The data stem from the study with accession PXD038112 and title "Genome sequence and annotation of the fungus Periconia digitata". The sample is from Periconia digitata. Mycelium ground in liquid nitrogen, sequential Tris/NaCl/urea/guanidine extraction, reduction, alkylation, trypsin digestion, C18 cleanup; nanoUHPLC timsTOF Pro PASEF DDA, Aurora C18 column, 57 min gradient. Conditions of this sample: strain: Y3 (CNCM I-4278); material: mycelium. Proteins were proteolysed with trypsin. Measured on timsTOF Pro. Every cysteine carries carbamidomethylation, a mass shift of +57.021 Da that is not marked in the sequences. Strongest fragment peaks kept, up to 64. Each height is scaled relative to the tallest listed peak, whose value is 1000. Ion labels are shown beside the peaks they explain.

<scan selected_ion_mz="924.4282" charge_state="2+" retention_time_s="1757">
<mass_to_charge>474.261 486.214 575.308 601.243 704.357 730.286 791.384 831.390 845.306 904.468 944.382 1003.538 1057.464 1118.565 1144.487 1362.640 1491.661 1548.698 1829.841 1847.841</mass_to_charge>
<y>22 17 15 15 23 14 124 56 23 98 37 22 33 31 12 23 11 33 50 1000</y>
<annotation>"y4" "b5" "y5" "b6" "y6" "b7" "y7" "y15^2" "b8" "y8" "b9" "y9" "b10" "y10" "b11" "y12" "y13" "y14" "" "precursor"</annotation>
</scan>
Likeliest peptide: GELGEDEDVLSETAVER - very high
Formula: C75H122N20O34
Monoisotopic mass: 1846.8432 Da
Explained intensity: 97%
Bonds covered: 12 of 16
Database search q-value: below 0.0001
Species: Periconia digitata
Observed mass: 1846.842 Da
Residues whose order the peaks leave open: G1-E2, A14-R17